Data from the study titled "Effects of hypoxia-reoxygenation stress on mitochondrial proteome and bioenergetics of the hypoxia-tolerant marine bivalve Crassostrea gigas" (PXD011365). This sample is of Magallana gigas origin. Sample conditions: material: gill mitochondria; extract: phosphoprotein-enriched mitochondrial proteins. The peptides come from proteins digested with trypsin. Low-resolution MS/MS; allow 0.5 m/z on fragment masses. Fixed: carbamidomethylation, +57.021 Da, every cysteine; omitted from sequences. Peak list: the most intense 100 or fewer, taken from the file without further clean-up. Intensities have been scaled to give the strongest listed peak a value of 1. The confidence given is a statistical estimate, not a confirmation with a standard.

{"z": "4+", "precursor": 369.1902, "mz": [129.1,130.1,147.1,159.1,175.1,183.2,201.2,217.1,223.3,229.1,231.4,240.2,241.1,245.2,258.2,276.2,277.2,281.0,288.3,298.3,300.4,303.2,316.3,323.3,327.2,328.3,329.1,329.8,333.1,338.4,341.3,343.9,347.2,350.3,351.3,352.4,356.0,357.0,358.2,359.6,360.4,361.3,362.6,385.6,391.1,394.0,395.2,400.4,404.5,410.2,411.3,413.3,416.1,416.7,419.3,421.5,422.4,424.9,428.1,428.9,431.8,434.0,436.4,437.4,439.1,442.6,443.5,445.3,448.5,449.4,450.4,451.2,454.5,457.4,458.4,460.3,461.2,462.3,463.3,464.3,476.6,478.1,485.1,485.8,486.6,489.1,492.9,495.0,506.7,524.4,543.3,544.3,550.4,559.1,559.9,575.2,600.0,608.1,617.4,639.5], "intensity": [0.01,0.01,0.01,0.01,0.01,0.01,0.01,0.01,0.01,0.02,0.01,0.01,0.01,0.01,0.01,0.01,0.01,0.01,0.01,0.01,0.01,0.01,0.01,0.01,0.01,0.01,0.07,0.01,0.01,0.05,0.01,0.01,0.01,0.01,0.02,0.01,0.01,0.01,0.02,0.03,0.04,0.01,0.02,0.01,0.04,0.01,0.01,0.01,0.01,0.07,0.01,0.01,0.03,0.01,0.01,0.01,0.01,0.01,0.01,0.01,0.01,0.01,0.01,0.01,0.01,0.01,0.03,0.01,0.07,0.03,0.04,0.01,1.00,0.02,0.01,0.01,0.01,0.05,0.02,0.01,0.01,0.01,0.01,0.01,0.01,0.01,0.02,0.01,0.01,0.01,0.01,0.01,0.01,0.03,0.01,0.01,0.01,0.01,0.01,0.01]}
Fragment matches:
* 229.1 = b2
* 358.2 = b3
* 450.4 = b7 2+
* 454.5 = y10 3+
* 462.3 = y3
* 463.3 = y3 13C
* 559.1 = y8 2+
Suggested sequence: LDEFKHELWEK, 0.99
Modifications: none
Monoisotopic mass: 1472.7300 Da
Precursor error: +1.2 ppm
Cleavages seen: 5 of 10
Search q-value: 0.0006
Measured neutral mass: 1472.732 Da
Order not fixed by the main ion series: F4-E7, W9-K11